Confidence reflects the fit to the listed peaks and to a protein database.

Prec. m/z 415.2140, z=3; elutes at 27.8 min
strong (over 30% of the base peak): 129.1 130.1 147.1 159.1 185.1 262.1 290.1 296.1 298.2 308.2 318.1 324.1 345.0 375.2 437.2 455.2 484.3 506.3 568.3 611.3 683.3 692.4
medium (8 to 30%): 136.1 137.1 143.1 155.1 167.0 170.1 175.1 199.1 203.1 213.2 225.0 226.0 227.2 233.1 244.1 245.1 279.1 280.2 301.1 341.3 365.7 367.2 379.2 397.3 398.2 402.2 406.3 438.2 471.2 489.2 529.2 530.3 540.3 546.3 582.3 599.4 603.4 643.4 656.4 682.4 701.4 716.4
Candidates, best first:
* TYHSVGDSVLR[Label:13C(6)15N(4)], probability 0.90
Mods: a heavy SILAC label on R11
Formula: C47[13C]6H84N12[15N]4O18
Monoisotopic mass: 1242.6232 Da
Cleavages seen: 8 of 10
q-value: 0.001
Taxon: Homo sapiens
Ions assigned: 136.1 Imm-Y, 185.1 y1, 245.1 b4^2+, 280.2 y2-H2O, 298.2 y2, 379.2 y3-H2O, 397.3 y3, 402.2 b3, 471.2 b4-H2O, 484.3 y4, 489.2 b4, 530.3 b10^2+, 599.4 y5, 656.4 y6

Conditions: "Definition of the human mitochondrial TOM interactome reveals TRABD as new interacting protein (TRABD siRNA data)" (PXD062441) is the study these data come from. Taxon: Homo sapiens. SILAC-labelled HEK293 Flp-In T-REx cells, siRNA knockdown for 72 h, equal lysate amounts mixed, urea lysis, reduction/alkylation, tryptic in-solution digestion; Vanquish Neo UHPLC coupled to Orbitrap Ascend Tribrid. The sample: strain: HEK293 Flp-In T-REx; material: whole cell lysate; medium: SILAC DMEM high glucose with 10% dialyzed FBS; time: 72 h after siRNA transfection; silac mix: TRABD siRNA versus non-targeting siRNA. Protein cleavage by trypsin. Instrument = Orbitrap Ascend; fragmentation = HCD. Expect fragment mass errors of up to 0.5 m/z.